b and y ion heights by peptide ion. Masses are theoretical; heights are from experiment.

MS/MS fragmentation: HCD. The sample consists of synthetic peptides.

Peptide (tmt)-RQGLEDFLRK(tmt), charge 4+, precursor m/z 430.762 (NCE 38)
193.639 6 b1++
257.669 2 b2++
266.692 2 y2++
286.179 3 b3++
323.234 2 y3++
342.721 3 b4++
376.276 20 y1
386.271 6 b1
396.768 43 y4++
407.243 11 b5++
448.924 2 b9+++
454.282 13 y5++
464.756 100 b6++
518.803 22 y6++
538.290 15 b7++
575.345 5 y7++
594.832 4 b8++
603.856 10 y8++
667.885 2 y9++
928.505 2 b6

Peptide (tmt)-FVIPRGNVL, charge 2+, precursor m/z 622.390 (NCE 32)
132.102 3 y1
231.170 14 y2
377.239 53 b1
421.776 37 b5++
450.287 3 b6++
476.307 40 b2
507.308 18 b7++
556.843 34 b8++
558.336 1 y5
589.391 100 b3
655.389 30 y6
686.444 1 b4
768.473 18 y7
867.541 31 y8

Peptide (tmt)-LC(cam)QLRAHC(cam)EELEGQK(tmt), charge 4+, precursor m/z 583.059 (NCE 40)
252.671 1 y2++
343.254 10 b1
370.213 7 b7+++
376.276 75 y1
423.557 10 b8+++
450.768 15 b5++
466.571 22 b9+++
486.287 10 b6++
503.285 4 b2
504.334 17 y2
509.585 22 b10+++
554.816 100 b7++
561.356 75 y3
631.344 6 b3
634.831 19 b8++
690.398 33 y4
699.353 43 b9++
744.428 4 b4
763.874 65 b10++
803.482 8 y5
820.416 6 b11++
884.937 2 b12++
900.529 2 b5
913.448 1 b13++
932.525 2 y6
971.566 3 b6
1108.625 2 b7

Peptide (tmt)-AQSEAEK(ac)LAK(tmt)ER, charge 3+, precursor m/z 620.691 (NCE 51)
175.119 100 y1
301.207 98 b1
304.162 14 y2
429.266 73 b2
508.327 6 y6++
516.298 51 b3
608.367 5 y8++
645.341 100 b4
716.378 38 b5
732.457 15 y4
845.420 27 b6
1015.526 10 b7
1128.610 8 b8
1144.689 5 y7
1215.726 6 y8
1431.800 6 y10

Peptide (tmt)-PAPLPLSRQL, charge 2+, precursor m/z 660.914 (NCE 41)
132.102 5 y1
260.160 5 y2
327.223 7 b1
357.219 4 y6++
398.260 94 b2
416.262 7 y3
495.313 10 b3
503.294 8 y4
531.337 23 b8++
608.397 100 b4
713.430 28 y6
818.534 13 b6
826.515 5 y7
905.566 7 b7
923.567 59 y8
994.604 14 y9

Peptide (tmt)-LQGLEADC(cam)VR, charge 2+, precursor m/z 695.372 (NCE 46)
175.119 100 y1
274.187 16 y2
343.254 60 b1
434.218 99 y3
471.313 37 b2
528.334 70 b3
549.245 8 y4
620.282 24 y5
641.418 38 b4
749.325 7 y6
770.461 37 b5
841.498 7 b6
862.409 3 y7
919.430 10 y8
956.525 23 b7
1047.489 5 y9

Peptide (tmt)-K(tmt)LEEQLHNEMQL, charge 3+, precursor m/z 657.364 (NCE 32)
132.102 5 y1
260.160 10 y2
294.218 3 b1++
391.201 5 y3
415.281 5 b3++
479.802 10 b4++
543.832 64 b5++
600.374 100 b6++
668.903 51 b7++
725.925 31 b8++
790.446 54 b9++
855.966 18 b10++
1086.656 8 b5
1199.740 8 b6

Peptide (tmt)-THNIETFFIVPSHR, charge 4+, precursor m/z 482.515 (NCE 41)
175.119 42 y1
234.642 4 b2++
248.635 15 y4++
291.664 71 b3++
312.178 9 y2
331.218 4 b1
348.206 44 b4++
399.210 21 y3
412.727 50 b5++
449.247 1 y11+++
463.251 41 b6++
468.277 21 b2
496.263 100 y4
536.785 4 b7++
582.320 28 b3
595.331 13 y5
695.404 12 b4
708.415 4 y6
824.446 12 b5
925.494 10 b6
1072.562 6 b7
1219.631 3 b8